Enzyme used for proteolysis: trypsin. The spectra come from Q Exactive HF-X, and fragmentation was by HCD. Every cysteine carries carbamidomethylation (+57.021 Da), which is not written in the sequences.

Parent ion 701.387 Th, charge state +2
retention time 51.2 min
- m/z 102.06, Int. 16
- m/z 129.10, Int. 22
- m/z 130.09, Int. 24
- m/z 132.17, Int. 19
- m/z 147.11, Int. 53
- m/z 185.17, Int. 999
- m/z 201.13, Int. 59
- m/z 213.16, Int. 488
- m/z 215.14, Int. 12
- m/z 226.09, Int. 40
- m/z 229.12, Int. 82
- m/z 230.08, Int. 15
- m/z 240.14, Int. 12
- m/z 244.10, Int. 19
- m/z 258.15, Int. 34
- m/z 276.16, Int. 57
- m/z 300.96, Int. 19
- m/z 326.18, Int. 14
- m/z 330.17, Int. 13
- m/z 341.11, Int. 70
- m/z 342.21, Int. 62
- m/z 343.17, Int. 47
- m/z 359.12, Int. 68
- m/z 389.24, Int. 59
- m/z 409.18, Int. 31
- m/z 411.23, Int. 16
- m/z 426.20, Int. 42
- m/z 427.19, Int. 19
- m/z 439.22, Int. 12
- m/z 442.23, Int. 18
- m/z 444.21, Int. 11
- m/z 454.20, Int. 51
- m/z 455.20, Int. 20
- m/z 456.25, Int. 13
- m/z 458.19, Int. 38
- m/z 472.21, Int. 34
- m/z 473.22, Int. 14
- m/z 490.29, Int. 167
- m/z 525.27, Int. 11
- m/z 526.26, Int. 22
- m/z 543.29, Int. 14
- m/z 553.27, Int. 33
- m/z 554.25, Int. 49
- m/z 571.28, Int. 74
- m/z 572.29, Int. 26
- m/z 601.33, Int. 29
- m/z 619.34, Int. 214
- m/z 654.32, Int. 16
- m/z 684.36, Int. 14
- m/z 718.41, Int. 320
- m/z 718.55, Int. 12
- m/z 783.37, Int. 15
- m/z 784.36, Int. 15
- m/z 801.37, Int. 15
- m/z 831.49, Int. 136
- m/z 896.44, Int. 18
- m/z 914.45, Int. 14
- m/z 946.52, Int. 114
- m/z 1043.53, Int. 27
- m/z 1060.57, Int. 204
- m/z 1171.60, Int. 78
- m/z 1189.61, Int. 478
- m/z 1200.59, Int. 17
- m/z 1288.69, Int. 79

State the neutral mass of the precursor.
Computed: 1400.759 Da. Method: (m/z − 1.00728) × 2.

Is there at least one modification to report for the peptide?
Negative.

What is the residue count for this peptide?
Residues: 12.

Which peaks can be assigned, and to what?
102.06 imm(E), 129.10 y_1-H2O, 130.09 y_1-NH3, 147.11 y_1, 185.17 a_2, 201.13 VE-CO internal, 213.16 b_2, 215.14 TL internal, 226.09 EN-H2O internal, 229.12 VE internal, 230.08 ND internal, 244.10 EN internal, 258.15 y_2-H2O, 276.16 y_2, 330.17 VET internal, 341.11 END-H2O internal, 342.21 b_3, 343.17 VEN internal, 359.12 END internal, 389.24 y_3, 439.22 b_4-NH3, 442.23 NDIV internal, 456.25 b_4, 458.19 VEND internal, 472.21 ENDI internal, 490.29 y_4, 543.29 a_5, 553.27 b_5-H2O, 554.25 b_5-NH3, 571.28 b_5, 601.33 y_5-H2O, 619.34 y_5, 684.36 b_6, 718.41 y_6, 831.49 y_7, 946.52 y_8, 1060.57 y_9, 1171.60 y_10-H2O, 1189.61 y_10, 1288.69 y_11

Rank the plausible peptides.
IVENDIVETLEK (0.99)

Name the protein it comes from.
ATP-dependent 6-phosphofructokinase (pfkA, A0AAW9JY02, Carnobacterium maltaromaticum), residues 291 to 302.

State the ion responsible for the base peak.
What appears at m/z 185.17 is a_2, namely the first 2 residues (IV), charge 1+, minus CO.

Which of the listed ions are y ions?
y1, y2, y3, y4, y5, y6, y7, y8, y9, y10 and y11.

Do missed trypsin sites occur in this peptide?
It has none.